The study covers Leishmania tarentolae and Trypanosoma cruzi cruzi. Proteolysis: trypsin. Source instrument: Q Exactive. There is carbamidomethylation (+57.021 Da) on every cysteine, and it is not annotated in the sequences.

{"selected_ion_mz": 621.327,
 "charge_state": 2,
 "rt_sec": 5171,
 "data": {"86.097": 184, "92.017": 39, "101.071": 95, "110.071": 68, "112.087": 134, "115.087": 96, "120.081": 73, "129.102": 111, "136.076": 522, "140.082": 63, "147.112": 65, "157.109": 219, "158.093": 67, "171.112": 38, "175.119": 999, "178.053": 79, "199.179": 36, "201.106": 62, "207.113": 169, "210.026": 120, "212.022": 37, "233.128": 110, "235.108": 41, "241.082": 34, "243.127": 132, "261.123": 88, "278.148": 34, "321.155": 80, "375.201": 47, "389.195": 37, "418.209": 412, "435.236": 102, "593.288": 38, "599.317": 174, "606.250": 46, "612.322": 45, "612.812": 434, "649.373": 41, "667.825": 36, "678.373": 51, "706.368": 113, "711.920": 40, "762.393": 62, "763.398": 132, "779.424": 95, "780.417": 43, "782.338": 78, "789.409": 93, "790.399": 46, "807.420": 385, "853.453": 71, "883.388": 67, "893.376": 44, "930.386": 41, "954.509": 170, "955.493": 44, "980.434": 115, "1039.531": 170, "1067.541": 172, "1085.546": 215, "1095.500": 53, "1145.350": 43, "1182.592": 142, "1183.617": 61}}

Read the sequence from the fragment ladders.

The precursor ion at m/z 621.327 carries charge 2+, so its neutral mass is 1240.639 Da.

y ions read from the C-terminal end; the starting point is water plus a proton (19.018):
y1 175.119: +156.101 = R
y3 435.236: +260.117 = maybe L/I + M(+15.99), or P + Y; order not shown
y5 649.373: +214.137 = maybe L/I + T; order not shown
y7 853.453: +204.080 = maybe F + G; order not shown
y8 954.509: +101.056 = T
y9 1085.546: +131.037 = M
Intact peptide (MH+) less the final y ion: 156.10 = R

The b ladder begins at 1.007 (a proton) and is read from the N-terminus:
b? 389.195: +388.188 = an open gap
b? 593.288: +204.093 = maybe F + G; order not shown
b? 706.368: +113.080 = L/I
b? 807.420: +101.052 = T
b? 1067.541: +260.121 = maybe L/I + M(+15.99), or P + Y; order not shown
From the final b ion to the whole peptide (MH+ minus water): 156.10 = R

Putting the steps together: RMT<204.093>LT<260.121>R. This is not a full sequence. Read L as L or I.

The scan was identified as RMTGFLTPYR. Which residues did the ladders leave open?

The gap of 204.093 is GF, calculated 204.090.
The gap of 260.121 is PY, calculated 260.116.
Its calculated mass is 1240.639 Da, and the precursor gives 1240.639.

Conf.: 0.99
Identified fragments:
  175.119 y1
  435.236 y3
  649.373 y5
  853.453 y7
  954.509 y8
  1085.546 y9
  389.195 b3
  593.288 b5
  706.368 b6
  807.420 b7
  1067.541 b9
  157.109 y1-H2O
  158.093 y1-NH3
  321.155 y2-NH3
  418.209 y3-NH3
  779.424 y6-NH3
  789.409 b7-H2O
  790.399 b7-NH3
  678.373 a6
  612.322 precursor-H2O(2+)
  612.812 precursor-NH3(2+)
  233.128 PY-CO internal
  261.123 PY internal
  86.097 immonium L/I
  112.087 immonium R-NH3
  120.081 immonium F
  136.076 immonium Y